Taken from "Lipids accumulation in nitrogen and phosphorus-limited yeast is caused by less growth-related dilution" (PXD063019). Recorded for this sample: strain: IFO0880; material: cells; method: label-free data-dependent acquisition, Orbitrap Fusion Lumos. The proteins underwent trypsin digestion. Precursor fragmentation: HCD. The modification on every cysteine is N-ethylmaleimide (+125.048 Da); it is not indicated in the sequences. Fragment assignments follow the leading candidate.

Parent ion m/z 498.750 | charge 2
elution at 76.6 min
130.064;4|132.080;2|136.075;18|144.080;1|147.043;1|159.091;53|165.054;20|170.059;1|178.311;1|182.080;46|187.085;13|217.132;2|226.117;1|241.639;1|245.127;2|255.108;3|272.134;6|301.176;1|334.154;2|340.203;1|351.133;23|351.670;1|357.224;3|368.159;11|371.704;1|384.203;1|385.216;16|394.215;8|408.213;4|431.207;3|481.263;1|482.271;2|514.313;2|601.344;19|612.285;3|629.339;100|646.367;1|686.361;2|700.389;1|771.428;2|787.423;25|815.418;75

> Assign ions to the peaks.
182.08	y1 +Y
368.16	y2 +W
612.29	y4 +PF
272.13	b2 +DR
385.22	b3 +I
482.27	b4 +P
241.64	b4(2+)
629.34	b5 +F
815.42	b6 +W
408.21	b6(2+)
255.11	b2-17
357.22	a3
601.34	a5
787.42	a6
217.13	int. PF-28
245.13	int. PF
334.15	int. FW
431.21	int. PFW
514.31	int. RIPF
136.08	immonium Y
159.09	immonium W

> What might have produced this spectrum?
DRIPFWY
ID confidence: 0.95

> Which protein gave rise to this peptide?
DNA-directed RNA polymerase subunit (FGENESH: predicted gene_5.196, A0A0K3CE40, Rhodotorula toruloides), residues 46 to 52; it is shared, with other genes numbering 2.